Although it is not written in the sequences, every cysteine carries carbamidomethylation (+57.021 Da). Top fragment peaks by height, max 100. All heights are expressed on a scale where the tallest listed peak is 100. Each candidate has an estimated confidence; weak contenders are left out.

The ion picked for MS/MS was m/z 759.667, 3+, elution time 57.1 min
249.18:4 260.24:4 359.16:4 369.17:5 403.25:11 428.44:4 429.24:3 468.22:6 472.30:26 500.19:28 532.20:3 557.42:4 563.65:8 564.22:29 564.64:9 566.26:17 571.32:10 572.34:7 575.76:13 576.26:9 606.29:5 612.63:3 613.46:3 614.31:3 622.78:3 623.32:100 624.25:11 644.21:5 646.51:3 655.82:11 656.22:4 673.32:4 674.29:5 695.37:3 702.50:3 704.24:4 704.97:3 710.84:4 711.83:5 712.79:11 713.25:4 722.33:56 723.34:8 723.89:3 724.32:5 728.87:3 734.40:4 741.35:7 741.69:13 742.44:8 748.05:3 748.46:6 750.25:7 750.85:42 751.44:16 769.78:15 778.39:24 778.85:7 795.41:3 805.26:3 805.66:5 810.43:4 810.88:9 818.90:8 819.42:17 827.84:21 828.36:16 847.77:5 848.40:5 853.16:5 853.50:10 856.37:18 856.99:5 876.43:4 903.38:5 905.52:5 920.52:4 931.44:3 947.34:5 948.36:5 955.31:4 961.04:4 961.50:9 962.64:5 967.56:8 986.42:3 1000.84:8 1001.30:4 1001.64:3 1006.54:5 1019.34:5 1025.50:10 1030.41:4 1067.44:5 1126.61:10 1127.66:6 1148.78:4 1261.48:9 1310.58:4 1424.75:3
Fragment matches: y3 at 403.25, y4 at 566.26, y5 at 623.32, y6 at 722.33, y7 at 853.50, y8 at 967.56, b6 at 741.35, b9 at 1067.44, b11 at 1310.58, b11^2+ at 655.82, b12 at 1424.75, b12^2+ at 712.79, b13^2+ at 778.39, b14^2+ at 827.84, a2 at 249.18, b7 or b15^2+ at 856.37, y5 isotope at 624.25
Putative peptide: YLTEHPDPNNENMVGYNNR
Probability: 0.99
Modifications: none | Formula: C96H141N29O34S | Intensity explained: 35% | Bond coverage: 8 of 18 | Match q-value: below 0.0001 | Protein's organism: Prymnesium parvum

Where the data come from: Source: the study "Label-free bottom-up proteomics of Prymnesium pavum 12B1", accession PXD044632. Organism: Prymnesium parvum. Protease: trypsin. The fragmentation method was CID, and the measurements were made on Orbitrap Fusion. Low-resolution MS/MS; allow 0.5 m/z on fragment masses.